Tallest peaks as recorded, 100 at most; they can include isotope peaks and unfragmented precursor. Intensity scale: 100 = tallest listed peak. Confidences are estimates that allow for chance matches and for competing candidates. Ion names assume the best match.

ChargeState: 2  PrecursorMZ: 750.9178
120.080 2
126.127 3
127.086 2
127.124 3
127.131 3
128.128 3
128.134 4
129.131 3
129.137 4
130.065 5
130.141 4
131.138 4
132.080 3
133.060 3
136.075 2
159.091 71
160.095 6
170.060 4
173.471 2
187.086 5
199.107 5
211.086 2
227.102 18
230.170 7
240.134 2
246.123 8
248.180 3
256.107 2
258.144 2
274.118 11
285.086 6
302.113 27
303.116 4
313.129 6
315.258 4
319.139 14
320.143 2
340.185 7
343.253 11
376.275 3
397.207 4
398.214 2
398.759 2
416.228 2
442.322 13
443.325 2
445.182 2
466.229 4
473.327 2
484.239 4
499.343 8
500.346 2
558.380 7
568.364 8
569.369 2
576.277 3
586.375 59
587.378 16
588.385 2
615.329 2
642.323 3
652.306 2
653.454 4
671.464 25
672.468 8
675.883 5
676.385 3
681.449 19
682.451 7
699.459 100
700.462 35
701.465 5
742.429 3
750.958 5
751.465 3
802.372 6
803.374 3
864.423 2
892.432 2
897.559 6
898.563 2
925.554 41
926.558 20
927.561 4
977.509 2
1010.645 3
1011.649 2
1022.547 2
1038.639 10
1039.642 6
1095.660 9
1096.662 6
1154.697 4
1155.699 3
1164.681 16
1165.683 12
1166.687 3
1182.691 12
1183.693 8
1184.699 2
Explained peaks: 133.060 = y1+, 319.139 = y2+, 576.277 = y5+, 802.372 = y7+, 343.253 = b1+, 442.322 = b2+, 499.343 = b3+, 586.375 = b4+, 699.459 = b5+, 925.554 = b7+, 1038.639 = b8+, 1095.660 = b9+, 1182.691 = b10+, 302.113 = y2-NH3+, 445.182 = y4-H2O+, 568.364 = b4-H2O+, 681.449 = b5-H2O+, 1164.681 = b10-H2O+, 315.258 = a1+, 558.380 = a4+, 671.464 = a5+, 897.559 = a7+, 1010.645 = a8+, 1154.697 = a10+, 199.107 = int. PE-CO, 227.102 = int. PE, 240.134 = int. GSI-H2O, 246.123 = int. SW-CO, 256.107 = int. SW-H2O, 258.144 = int. GSI, 274.118 = int. SW, 340.185 = int. IPE, 397.207 = int. PELG, 484.239 = int. PELGS, 159.091 = immonium W, 230.170 = tag ion, 126.127 = reporter, 127.124 = reporter, 127.131 = reporter, 128.128 = reporter, 128.134 = reporter, 129.131 = reporter, 129.137 = reporter, 130.141 = reporter, 131.138 = reporter, 160.095 = immonium W isotope, 303.116 = y2-NH3+ isotope, 320.143 = y2+ isotope, 398.214 = int. PELG isotope, 443.325 = b2+ isotope, 500.346 = b3+ isotope, 569.369 = b4-H2O+ isotope, 587.378 = b4+ isotope, 588.385 = b4+ 2nd isotope, 672.468 = a5+ isotope, 682.451 = b5-H2O+ isotope, 700.462 = b5+ isotope, 701.465 = b5+ 2nd isotope, 803.374 = y7+ isotope, 898.563 = a7+ isotope, 926.558 = b7+ isotope, 927.561 = b7+ 2nd isotope, 1011.649 = a8+ isotope, 1039.642 = b8+ isotope, 1096.662 = b9+ isotope, 1155.699 = a10+ isotope, 1165.683 = b10-H2O+ isotope, 1166.687 = b10-H2O+ 2nd isotope, 1183.693 = b10+ isotope, 1184.699 = b10+ 2nd isotope
Sequence: [TMT6plex]-LVGSIPELGSWN
How sure: almost certain
PTMs: a TMT 6/10/11-plex tag on the N-terminus
Share of listed intensity explained: 89%
Bonds covered: 10 of 11
Species: Chaetomium thermophilum
Specificity: one end was not made by the enzyme

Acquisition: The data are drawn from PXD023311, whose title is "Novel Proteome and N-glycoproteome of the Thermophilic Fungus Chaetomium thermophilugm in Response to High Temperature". Sample origin: Thermochaetoides thermophila. The sample: strain: CGMCC 3.17990; material: mycelium; medium: CCM medium; time: 3 days growth; temperature: 30, 50 and 55 °C mixed in one TMT set; fraction: 11. Protease used: trypsin. Acquisition details: instrument Q Exactive Plus, fragmentation HCD.